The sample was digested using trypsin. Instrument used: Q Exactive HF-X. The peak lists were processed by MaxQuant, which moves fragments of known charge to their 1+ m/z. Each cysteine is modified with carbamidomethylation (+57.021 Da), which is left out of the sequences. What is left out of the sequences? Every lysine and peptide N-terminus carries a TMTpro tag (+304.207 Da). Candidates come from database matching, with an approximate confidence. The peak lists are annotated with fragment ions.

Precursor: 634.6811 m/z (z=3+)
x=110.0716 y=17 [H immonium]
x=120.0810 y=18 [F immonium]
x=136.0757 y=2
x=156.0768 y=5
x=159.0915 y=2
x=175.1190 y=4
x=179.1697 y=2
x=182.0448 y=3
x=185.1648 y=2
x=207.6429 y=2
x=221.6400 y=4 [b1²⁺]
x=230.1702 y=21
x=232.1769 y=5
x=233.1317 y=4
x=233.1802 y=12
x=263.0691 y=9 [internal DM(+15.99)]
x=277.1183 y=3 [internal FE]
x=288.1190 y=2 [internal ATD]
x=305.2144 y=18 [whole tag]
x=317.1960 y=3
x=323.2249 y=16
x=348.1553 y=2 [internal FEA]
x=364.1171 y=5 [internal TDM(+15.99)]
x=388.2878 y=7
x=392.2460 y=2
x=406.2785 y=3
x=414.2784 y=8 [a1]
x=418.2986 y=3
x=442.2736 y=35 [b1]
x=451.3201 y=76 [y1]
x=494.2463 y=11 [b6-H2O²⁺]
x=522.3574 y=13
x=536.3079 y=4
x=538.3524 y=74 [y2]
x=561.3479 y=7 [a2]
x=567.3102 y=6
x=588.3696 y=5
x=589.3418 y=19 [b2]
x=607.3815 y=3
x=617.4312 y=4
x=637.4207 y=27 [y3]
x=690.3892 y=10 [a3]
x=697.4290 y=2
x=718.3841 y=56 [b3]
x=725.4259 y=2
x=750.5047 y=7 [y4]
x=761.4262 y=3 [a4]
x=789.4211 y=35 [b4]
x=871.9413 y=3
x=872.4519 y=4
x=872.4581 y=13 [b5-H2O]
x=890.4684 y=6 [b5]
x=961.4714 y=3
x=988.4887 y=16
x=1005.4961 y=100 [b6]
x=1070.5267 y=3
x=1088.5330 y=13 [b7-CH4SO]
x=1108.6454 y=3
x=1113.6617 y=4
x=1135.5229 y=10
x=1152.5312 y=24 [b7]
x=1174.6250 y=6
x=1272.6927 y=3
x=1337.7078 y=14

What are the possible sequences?
HFEATDM(+15.99)LVSK (99%)